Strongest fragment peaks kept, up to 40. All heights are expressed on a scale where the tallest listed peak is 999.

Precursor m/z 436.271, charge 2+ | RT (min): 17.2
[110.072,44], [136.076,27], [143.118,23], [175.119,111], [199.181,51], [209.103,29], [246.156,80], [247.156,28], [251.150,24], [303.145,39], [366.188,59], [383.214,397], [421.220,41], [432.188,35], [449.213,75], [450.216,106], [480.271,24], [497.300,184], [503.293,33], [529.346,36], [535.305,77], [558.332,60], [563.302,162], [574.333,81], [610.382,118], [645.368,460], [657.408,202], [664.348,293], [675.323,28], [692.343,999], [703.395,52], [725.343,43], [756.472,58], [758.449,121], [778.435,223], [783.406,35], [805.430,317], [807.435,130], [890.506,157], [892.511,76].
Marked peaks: {"645.368": "y6+", "497.300": "b5+", "758.449": "y7+", "610.382": "b6+", "175.119": "y1+", "574.333": "y5+", "199.181": "a2+", "503.293": "y4+"}
Interpretation: LLAAQLSR
Match probability: 99%
Elemental formula: C38H70N12O11 | Intensity explained: 23% | Bonds covered: 7 of 7 | Source protein: RNA-editing substrate-binding complex 6 protein domain-containing protein (CHLRE_09g386200v5, A0A2K3DCD9) | Residues: 569-576 | Measured neutral mass: 870.527 Da | Order taken from the database: none

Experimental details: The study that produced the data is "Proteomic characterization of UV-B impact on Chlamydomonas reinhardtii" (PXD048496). In terms of species, the sample is from Chlamydomonas reinhardtii. Recorded for this sample: material: cells, membrane-enriched pellet; treatment: control (UV-B blocked); time: 16 h; medium: High Salt Medium. For digestion, trypsin was used. Instrument: Q Exactive HF.